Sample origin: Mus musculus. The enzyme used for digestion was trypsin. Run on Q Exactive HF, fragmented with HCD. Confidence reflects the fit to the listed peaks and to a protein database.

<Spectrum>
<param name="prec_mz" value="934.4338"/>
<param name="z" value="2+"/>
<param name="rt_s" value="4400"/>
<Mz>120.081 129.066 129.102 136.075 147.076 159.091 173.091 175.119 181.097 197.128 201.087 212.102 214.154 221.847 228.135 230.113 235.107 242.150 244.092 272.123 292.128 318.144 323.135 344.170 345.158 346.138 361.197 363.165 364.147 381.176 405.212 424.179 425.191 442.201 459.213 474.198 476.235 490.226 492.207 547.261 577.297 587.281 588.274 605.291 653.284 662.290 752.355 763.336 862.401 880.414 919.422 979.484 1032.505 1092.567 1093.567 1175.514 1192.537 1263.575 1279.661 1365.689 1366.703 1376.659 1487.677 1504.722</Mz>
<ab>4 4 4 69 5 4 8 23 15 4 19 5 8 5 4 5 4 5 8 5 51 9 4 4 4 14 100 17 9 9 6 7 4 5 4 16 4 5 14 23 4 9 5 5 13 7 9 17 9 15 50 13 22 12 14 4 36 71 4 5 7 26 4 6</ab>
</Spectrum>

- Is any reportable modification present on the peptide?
  Yes, the peptide has carbamidomethylation on C7.

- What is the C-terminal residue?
  R (arginine).

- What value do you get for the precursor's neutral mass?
  1866.853 Da, obtained as 2 × (m/z − 1.00728).

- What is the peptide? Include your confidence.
  EAYQIAC[+57.0215]LGVTDADWR
Match probability: 99%

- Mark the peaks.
  136.075 = immonium Y | 159.091 = immonium W | 173.091 = a2 | 175.119 = y1 | 201.087 = b2 | 214.154 = QI-CO internal | 235.107 = AY internal | 242.150 = QI internal | 292.128 = YQ internal | 344.170 = y2-NH3 | 345.158 = IAC[+57.0215] internal | 346.138 = b3-H2O | 361.197 = y2 | 363.165 = AYQ internal | 364.147 = b3 | 405.212 = YQI internal | 474.198 = b4-H2O | 492.207 = b4 | 547.261 = y4 | 577.297 = a5 | 587.281 = b5-H2O | 605.291 = b5 | 662.290 = y5 | 763.336 = y6 | 862.401 = y7 | 919.422 = y8 | 1032.505 = y9 | 1175.514 = y10-NH3 | 1192.537 = y10 | 1263.575 = y11 | 1376.659 = y12 | 1487.677 = y13-NH3 | 1504.722 = y13

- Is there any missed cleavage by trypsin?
  Missed cleavages: none.

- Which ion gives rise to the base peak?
  Assignment for m/z 361.197: y2, i.e. the last 2 residues (WR), charge 1+.

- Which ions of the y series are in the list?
  y1, y2, y4, y5, y6, y7, y8, y9, y10, y11, y12 and y13.